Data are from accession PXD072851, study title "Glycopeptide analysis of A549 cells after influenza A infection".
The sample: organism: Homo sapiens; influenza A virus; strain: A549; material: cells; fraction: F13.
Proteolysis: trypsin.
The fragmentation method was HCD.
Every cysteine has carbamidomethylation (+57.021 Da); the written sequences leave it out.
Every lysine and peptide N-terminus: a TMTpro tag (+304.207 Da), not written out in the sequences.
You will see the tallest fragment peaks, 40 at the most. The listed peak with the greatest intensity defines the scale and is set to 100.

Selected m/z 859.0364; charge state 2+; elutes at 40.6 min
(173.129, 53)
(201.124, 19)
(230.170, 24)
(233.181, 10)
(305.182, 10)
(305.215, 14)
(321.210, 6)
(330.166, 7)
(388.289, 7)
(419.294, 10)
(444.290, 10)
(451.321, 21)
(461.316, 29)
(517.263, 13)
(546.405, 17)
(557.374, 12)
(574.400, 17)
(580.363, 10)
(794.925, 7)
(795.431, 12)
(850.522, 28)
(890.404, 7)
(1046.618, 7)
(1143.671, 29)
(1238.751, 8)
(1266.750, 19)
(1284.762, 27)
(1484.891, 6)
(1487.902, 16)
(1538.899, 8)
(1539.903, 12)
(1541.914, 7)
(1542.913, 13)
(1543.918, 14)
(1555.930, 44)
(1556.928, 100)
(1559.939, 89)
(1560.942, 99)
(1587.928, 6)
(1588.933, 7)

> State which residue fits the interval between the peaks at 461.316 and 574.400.
Gap: 113.084 | Match: leucine or isoleucine (L/I) | Residue mass: 113.084

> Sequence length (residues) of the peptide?
Length: 9 residues.

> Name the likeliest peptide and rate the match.
RLPPQQIEK
Reliability: 99%
Lower-ranked matches: none

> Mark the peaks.
tag ion = 305.22, y1 = 451.32, b1 = 461.32, a2 = 546.41, b2-NH3 = 557.37, b2 = 574.40, y2 = 580.36, precursor-NH3(2+) = 850.52, y6 = 1046.62, y7 = 1143.67, y8-H2O = 1238.75, b8 = 1266.75

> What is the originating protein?
F-actin-capping protein subunit beta (CAPZB, P47756, Homo sapiens), residues 15 to 23.